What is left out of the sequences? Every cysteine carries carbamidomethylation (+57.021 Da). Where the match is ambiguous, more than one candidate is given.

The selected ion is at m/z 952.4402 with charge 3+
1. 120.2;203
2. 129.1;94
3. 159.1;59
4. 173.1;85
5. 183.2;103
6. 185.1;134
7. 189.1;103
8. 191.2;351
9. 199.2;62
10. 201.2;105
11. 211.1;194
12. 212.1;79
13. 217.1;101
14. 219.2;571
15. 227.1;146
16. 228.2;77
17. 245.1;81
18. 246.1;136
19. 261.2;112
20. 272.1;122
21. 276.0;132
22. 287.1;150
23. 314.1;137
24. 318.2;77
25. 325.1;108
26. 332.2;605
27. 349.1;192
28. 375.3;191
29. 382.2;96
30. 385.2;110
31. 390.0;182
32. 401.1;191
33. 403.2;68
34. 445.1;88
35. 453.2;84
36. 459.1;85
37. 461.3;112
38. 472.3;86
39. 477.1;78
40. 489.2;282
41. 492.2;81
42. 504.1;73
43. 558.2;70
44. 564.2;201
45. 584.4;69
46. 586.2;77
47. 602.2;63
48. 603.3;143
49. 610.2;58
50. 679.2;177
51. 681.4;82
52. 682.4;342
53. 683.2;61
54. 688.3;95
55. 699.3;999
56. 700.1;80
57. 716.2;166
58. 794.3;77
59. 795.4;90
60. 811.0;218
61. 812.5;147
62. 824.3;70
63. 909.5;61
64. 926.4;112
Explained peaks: y4 (564.2), y5 +D (679.2), y6 +D (794.3), y7 +D (909.5), y13++ (811.0), b2 +SE (217.1), b3 +D (332.2), b4 +C (492.2), y2-NH3 (272.1), b3-H2O (314.1), imm(F) (120.2)
Match: SEDCILSLDSDPLLEMKDDDFKNR [90%]
Theoretical neutral mass: 2854.3001 Da
Precursor mass error: -0.5 ppm
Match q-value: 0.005
Neutral mass: 2854.299 Da
Stretches of unproven order: S1-E2, I5-D11, P12-K17, F21-R24

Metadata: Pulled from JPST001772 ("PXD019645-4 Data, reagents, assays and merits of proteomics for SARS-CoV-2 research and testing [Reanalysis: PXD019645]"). The enzyme used for digestion was trypsin. The spectra were recorded on Orbitrap Fusion Lumos. MS2 resolution: low (0.5 m/z tolerance).